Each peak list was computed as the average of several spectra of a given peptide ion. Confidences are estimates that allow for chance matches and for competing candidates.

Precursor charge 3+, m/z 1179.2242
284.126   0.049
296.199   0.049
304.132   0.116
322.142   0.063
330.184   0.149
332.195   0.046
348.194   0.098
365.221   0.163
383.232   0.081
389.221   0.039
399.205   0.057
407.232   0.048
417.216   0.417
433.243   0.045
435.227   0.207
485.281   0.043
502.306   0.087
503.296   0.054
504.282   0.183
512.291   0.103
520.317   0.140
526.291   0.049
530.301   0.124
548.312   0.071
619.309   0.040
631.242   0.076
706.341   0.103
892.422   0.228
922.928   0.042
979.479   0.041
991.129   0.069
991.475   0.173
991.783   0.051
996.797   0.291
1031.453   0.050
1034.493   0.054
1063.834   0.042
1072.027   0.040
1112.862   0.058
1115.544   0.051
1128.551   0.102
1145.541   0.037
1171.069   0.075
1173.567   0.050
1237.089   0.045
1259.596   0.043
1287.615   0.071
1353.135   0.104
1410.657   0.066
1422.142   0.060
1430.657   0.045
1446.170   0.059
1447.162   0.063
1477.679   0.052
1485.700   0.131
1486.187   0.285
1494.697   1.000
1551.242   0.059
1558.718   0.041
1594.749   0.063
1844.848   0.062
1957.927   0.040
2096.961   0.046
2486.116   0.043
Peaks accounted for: 1494.697 (y28^2), 417.216 (b4-H2O), 1486.187 (y28-NH3^2), 892.422 (y8), 435.227 (b4), 504.282 (y5), 330.184 (b3-H2O), 520.317 (a5), 1485.700 (y28-H2O^2), 530.301 (b5-H2O), 304.132 (internal-SFS-H2O), 1353.135 (y25^2), 706.341 (y7), 1128.551 (y10), 348.194 (b3), 631.242 (internal-PADMTD), 1171.069 (y22-NH3^2), 1287.615 (y24^2), 548.312 (b5), 1410.657 (y26^2), 1594.749 (y30^2), 322.142 (internal-SFS), 1844.848 (y17), 1551.242 (y29^2), 1446.170 (y27^2), 1115.544 (y21^2), 1173.567 (precursor-NH3^3), 284.126 (internal-PAD), 407.232 (a4), 332.195 (y3), 1237.089 (y23^2), 433.243 (y4), 1259.596 (y11), 922.928 (y17^2), 979.479 (y18^2), 1558.718 (y14), 619.309 (y6), 1072.027 (y20^2), 1957.927 (y18)
Assignment: LSFSLPADMTDQSGKLGTQANNMHVWSDATGQK
Estimated confidence: 0.99
Monoisotopic mass: 3534.6508 Da; Share of listed intensity explained: 72%; Bond coverage: 21 of 32; Order taken from the database: L1-F3, D11-Q12, G14-K15, G17-Q19, A20-N22, H24-V25, G31-K33

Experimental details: Taxonomy: Escherichia coli. Fragmentation technique: HCD.